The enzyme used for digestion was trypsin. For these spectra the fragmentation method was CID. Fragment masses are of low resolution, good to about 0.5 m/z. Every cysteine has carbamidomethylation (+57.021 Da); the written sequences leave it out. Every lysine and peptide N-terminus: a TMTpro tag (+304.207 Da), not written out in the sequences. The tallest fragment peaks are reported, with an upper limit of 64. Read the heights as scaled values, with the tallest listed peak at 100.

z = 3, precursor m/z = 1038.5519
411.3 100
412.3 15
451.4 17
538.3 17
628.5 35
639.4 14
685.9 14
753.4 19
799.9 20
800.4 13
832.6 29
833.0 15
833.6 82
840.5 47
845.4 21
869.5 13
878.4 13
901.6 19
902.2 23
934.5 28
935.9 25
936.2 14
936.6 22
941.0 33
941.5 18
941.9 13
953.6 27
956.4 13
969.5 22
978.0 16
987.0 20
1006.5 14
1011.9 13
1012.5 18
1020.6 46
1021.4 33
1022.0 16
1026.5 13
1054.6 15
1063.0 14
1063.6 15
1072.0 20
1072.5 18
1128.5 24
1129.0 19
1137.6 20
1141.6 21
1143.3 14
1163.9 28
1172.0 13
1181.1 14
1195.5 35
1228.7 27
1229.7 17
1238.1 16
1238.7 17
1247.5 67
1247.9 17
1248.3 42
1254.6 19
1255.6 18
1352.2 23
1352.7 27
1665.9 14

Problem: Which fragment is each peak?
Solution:
451.4	y1 +K
538.3	y2 +S
639.4	y3 +T
753.4	y4 +N
840.5	y5 +S
953.6	y6 +L
1054.6	y7 +T
1141.6	y8 +S
1228.7	y9 +S
869.5	b5
956.4	b6 +S
628.5	b9^2 +ISV
685.9	b10^2 +D
799.9	b12^2 +LD
987.0	b16^2
1137.6	b19^2 +STL
1181.1	b20^2 +S
1238.1	b21^2 +N
936.6	y6-17
1352.7	b10-18
934.5	b15-18^2
978.0	b16-18^2
1072.0	b18-18^2
1229.7	y9 13C

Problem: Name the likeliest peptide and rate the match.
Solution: GLQEHSISVDLDSSLSSTLSNTSK, 99%

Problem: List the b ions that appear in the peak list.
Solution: b5, b6, b9, b10, b12, b16, b19, b20 and b21.